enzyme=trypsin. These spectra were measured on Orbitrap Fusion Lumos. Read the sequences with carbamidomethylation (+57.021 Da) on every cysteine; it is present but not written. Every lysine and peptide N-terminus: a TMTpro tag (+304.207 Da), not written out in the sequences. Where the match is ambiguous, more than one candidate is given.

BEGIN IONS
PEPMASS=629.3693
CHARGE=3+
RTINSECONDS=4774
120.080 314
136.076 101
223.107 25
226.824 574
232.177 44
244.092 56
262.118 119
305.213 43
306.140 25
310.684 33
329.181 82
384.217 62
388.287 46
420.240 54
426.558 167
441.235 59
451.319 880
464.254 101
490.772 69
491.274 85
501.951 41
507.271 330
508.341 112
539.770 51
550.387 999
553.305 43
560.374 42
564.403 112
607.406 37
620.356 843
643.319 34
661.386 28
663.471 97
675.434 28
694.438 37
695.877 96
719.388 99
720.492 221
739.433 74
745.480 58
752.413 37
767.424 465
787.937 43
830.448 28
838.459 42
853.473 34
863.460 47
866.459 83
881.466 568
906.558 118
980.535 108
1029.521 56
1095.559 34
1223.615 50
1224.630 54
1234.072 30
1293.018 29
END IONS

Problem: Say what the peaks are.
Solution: 120.080: F immonium, 244.092: int(N(+0.98)AG), 262.118: int(FN), 305.213: whole tag, 451.319: y1, 507.271: b2, 550.387: y2, 620.356: b3, 663.471: y3, 720.492: y4, 739.433: a4, 767.424: b4, 853.473: a5, 863.460: b5-H2O, 881.466: b5, 906.558: y6, 980.535: b6, 1095.559: b7, 1223.615: b9

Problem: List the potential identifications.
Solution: SDLFNVN(+0.98)AGIVK, 98%

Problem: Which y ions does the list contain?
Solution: y1, y2, y3, y4 and y6.

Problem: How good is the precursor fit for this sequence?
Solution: Compared with the calculated m/z (629.3675), the error amounts to +2.9 ppm.